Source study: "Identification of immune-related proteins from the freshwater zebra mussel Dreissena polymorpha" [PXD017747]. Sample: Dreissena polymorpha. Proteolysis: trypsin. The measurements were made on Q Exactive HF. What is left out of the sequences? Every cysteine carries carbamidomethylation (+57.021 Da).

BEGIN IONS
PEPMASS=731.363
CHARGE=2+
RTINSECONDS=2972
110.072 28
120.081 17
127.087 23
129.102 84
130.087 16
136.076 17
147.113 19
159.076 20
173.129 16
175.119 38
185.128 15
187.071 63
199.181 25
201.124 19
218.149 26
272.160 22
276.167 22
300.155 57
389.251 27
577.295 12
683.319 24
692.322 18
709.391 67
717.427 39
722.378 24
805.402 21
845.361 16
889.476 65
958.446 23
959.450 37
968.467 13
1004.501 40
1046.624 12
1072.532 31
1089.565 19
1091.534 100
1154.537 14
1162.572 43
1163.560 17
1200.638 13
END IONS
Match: GELASDGDTNILTR
How sure: 99%
Next best: none close
Formula: C59H100N18O25
Bonds covered: 9 of 13
Protein: Chitin-binding type-2 domain-containing protein (DPMN_064731, A0A9D4CE42)
Location: 511-524
Neutral mass: 1460.711 Da
Order taken from the database: G1-E2, G7-D8, T9-I11
Peak labels: 159.076: a(2); 175.119: y(1); 185.128: int. LA; 187.071: b(2); 272.160: a(3); 276.167: y(2); 300.155: b(3); 389.251: y(3); 717.427: y(6); 889.476: y(8); 1004.501: y(9); 1091.534: y(10); 1162.572: y(11)